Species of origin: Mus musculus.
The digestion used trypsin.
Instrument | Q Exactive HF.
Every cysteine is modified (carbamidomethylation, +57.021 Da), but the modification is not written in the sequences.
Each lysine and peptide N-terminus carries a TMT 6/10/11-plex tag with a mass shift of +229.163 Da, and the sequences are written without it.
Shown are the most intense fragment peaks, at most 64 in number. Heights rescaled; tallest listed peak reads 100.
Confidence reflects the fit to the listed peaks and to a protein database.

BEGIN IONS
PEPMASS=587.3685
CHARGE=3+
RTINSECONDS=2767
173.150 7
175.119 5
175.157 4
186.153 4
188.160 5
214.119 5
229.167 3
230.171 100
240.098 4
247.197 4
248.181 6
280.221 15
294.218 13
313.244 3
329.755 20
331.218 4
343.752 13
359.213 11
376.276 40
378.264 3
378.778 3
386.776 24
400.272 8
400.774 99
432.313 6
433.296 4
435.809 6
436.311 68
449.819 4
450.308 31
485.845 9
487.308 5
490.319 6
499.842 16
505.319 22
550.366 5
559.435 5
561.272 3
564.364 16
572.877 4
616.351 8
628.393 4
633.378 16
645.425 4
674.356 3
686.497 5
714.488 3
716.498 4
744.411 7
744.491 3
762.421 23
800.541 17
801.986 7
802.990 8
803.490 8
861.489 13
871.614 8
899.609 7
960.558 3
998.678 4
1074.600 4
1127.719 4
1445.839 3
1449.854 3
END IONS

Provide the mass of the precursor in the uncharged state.
1759.084 Da, found by subtracting 1.00728 from the m/z and multiplying the difference by 3.

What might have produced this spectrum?
1. KVNVVEQEK: near certain

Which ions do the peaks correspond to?
int. VN 214.119 | tag ion 230.171 | b1++ 294.218 | b2++ 343.752 | y1 376.276 | b3++ 400.774 | b4++ 450.308 | y2-H2O 487.308 | b5++ 499.842 | y2 505.319 | a1 559.435 | b6++ 564.364 | y3-NH3 616.351 | b7++ 628.393 | y3 633.378 | b2 686.497 | y4-H2O 744.411 | y4 762.421 | b3 800.541 | y5 861.489 | a4 871.614 | b4 899.609 | y6 960.558 | b5 998.678 | y7 1074.600 | b6 1127.719

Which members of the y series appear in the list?
y1, y2, y3, y4, y5, y6 and y7.

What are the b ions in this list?
b1, b2, b3, b4, b5, b6 and b7.

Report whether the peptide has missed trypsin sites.
missed=1; after K1.

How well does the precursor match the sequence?
By calculation the m/z is 587.3677, which means an error of +1.4 ppm.